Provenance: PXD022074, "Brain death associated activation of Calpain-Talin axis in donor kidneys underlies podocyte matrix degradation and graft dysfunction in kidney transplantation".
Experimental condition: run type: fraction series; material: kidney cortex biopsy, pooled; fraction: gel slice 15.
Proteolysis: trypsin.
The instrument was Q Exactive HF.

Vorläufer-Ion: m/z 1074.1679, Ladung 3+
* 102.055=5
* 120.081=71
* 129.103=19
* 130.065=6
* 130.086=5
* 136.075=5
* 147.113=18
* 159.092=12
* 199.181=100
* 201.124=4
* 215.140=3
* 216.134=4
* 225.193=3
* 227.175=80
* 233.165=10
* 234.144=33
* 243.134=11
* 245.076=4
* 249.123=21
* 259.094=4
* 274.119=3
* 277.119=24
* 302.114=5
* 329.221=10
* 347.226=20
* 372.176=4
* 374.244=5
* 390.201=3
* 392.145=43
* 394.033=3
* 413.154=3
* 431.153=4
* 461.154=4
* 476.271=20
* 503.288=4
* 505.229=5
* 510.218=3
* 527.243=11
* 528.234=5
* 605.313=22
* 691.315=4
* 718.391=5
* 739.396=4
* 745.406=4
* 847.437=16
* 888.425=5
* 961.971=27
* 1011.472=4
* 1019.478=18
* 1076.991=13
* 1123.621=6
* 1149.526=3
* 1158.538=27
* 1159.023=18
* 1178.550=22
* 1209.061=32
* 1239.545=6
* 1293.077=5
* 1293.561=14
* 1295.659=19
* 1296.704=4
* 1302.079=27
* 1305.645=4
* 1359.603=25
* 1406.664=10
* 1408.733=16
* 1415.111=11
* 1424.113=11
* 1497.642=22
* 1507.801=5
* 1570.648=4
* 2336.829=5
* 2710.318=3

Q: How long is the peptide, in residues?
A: Its length is 26 residues.

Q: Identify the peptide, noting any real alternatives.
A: LLFEDWTYDDFRNVLDSEDEIEELSK
Match probability: 99%
Alternative assignments: none close

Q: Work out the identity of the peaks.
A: 147.113 [y1], 234.144 [y2], 347.226 [y3], 476.271 [y4], 605.313 [y5], 718.391 [y6], 847.437 [y7], 1178.550 [y10], 1293.561 [y11], 1406.664 [y12], 888.425 [y15++], 961.971 [y16++], 1019.478 [y17++], 1076.991 [y18++], 1158.538 [y19++], 1209.061 [y20++], 1302.079 [y21++], 1359.603 [y22++], 1424.113 [y23++], 1497.642 [y24++], 227.175 [b2], 374.244 [b3], 503.288 [b4], 129.103 [y1-H2O], 130.086 [y1-NH3], 216.134 [y2-H2O], 329.221 [y3-H2O], 1149.526 [y19-H2O++], 1293.077 [y21-H2O++], 1415.111 [y23-H2O++], 199.181 [a2], 201.124 [int(LS)], 215.140 [int(EI-CO)], 243.134 [int(EI)], 245.076 [int(ED)], 249.123 [int(FE-CO)], 259.094 [int(EE)], 274.119 [int(DW-CO)], 277.119 [int(FE)], 302.114 [int(DW)], 372.176 [int(EIE)], 390.201 [int(LFE)], 392.145 [int(FED)], 431.153 [int(EDW)], 461.154 [int(SEDE)], 505.229 [int(LFED)], 102.055 [imm. E], 120.081 [imm. F], 136.075 [imm. Y], 159.092 [imm. W]